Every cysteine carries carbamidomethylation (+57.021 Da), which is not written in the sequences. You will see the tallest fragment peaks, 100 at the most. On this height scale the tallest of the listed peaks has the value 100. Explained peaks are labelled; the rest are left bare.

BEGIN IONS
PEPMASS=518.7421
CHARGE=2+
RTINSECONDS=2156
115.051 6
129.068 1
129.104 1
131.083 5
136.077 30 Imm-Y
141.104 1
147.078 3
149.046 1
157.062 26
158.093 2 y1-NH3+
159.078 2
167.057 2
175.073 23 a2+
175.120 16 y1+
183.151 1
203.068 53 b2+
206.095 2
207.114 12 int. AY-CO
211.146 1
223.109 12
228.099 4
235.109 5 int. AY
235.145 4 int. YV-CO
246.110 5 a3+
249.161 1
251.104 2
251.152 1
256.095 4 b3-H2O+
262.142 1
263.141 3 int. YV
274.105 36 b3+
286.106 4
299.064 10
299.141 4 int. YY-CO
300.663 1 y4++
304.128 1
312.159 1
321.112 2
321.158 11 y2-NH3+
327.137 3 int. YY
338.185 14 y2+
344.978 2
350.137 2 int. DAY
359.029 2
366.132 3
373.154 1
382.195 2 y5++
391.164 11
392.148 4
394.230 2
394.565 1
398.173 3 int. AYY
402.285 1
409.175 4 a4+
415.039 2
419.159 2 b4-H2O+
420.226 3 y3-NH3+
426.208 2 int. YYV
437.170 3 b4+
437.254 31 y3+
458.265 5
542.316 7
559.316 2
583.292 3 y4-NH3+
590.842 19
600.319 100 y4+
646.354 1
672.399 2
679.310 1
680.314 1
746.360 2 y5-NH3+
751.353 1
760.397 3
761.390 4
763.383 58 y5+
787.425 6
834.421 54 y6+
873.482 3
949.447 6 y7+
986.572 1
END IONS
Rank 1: SDAYYVYR 99%
Modified residues: none; Elemental formula: C48H65N11O15; Monoisotopic mass: 1035.4662 Da; Intensity explained: 74%; Bond coverage: 7 of 7; Species: Homo sapiens

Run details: Source organism: Homo sapiens. Peptides were fragmented with HCD.